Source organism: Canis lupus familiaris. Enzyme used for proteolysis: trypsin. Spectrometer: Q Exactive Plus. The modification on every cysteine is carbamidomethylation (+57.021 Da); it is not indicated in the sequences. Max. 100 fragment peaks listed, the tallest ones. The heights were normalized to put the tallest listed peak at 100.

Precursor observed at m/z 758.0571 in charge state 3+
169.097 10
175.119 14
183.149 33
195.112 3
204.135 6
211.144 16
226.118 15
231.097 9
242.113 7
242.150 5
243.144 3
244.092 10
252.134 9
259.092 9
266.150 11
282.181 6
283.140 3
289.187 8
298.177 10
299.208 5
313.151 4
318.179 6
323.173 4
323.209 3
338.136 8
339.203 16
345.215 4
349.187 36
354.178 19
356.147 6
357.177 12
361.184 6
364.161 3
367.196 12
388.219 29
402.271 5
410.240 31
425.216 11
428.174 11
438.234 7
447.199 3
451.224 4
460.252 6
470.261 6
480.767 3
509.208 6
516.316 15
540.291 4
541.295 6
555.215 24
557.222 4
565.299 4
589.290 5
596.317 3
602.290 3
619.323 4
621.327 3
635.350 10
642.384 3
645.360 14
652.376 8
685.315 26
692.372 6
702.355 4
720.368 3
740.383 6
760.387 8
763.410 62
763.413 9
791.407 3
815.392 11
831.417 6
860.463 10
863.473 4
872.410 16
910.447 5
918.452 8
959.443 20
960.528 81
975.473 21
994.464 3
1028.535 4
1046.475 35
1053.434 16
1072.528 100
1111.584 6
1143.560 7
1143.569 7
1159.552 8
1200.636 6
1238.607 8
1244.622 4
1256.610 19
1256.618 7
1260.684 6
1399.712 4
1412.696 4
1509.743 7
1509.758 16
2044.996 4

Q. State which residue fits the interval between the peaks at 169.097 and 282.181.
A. The separation is 113.084, consistent with leucine or isoleucine (L/I) at residue mass 113.084.

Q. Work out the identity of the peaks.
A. [(204.135, "y2+"), (388.219, "y4+"), (516.316, "y5+"), (645.360, "y6+"), (760.387, "y7+"), (831.417, "y8+"), (918.452, "y9+"), (975.473, "y10+"), (1072.528, "y11+"), (1143.560, "y12+"), (1244.622, "y13+"), (1412.696, "y15+"), (1509.758, "y16+"), (169.097, "b2+"), (282.181, "b3+"), (410.240, "b4+"), (635.350, "b6+"), (763.410, "b7+"), (860.463, "b8+"), (1200.636, "b12+"), (1111.584, "b11-H2O+"), (226.118, "internal APG"), (242.113, "internal PGS"), (266.150, "internal PPA"), (313.151, "internal APGS"), (323.173, "internal QPP"), (339.203, "internal PLQ"), (354.178, "internal QPQ"), (367.196, "internal PPAT"), (438.234, "internal PPATA"), (557.222, "internal PGSADE"), (619.323, "internal PQQPPA"), (692.372, "internal PLQPQQ")]

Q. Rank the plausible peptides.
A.
- APLQPQQPPATAPGSADEKPSGK | 99%

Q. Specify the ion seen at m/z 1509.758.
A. Assignment for m/z 1509.758: y16+, i.e. the last 16 residues (PPATAPGSADEKPSGK), charge 1+.

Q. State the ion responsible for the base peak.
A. At m/z 1072.528 the ion is y11+, which denotes the last 11 residues (PGSADEKPSGK), charge 1+.

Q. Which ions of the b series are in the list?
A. b2, b3, b4, b6, b7, b8 and b12.

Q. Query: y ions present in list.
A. y2, y4, y5, y6, y7, y8, y9, y10, y11, y12, y13, y15 and y16.